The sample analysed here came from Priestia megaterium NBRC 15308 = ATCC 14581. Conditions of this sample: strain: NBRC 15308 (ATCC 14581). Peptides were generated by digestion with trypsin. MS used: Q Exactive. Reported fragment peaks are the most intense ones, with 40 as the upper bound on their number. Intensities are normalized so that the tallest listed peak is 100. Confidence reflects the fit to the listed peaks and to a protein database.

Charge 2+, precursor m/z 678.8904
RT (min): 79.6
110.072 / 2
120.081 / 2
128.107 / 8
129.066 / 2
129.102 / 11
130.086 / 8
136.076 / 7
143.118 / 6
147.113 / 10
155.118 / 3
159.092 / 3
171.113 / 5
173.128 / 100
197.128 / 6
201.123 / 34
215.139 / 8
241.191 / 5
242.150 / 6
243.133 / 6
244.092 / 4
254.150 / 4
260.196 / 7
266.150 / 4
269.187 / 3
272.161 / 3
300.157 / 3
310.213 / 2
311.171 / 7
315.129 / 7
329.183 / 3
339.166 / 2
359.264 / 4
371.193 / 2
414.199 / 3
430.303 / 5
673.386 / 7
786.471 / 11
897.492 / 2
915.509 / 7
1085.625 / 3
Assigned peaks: 147.113 is y1 +K | 260.196 is y2 +L | 359.264 is y3 +V | 430.303 is y4 +A | 673.386 is y6 +NE | 786.471 is y7 +L | 915.509 is y8 +E | 1085.625 is y10 +GL | 201.123 is b2 +SI | 272.161 is b3 +A | 329.183 is b4 +G | 129.102 is y1-H2O | 130.086 is y1-NH3 | 897.492 is y8-H2O | 254.150 is b3-H2O | 311.171 is b4-H2O | 173.128 is a2 | 129.066 is AG internal | 143.118 is GL-CO internal | 171.113 is GL internal | 215.139 is LE-CO internal | 242.150 is IAG internal | 243.133 is LE internal | 244.092 is NE internal | 300.157 is GLE internal | 315.129 is NEA internal | 371.193 is AGLE internal | 414.199 is NEAV internal
Ranking: {"SIAGLELNEAVLK": "very high"}
Explained intensity: 85%; Bond coverage: 10 of 12; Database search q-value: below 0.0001; Protein's organism: Priestia megaterium; Observed mass: 1355.766 Da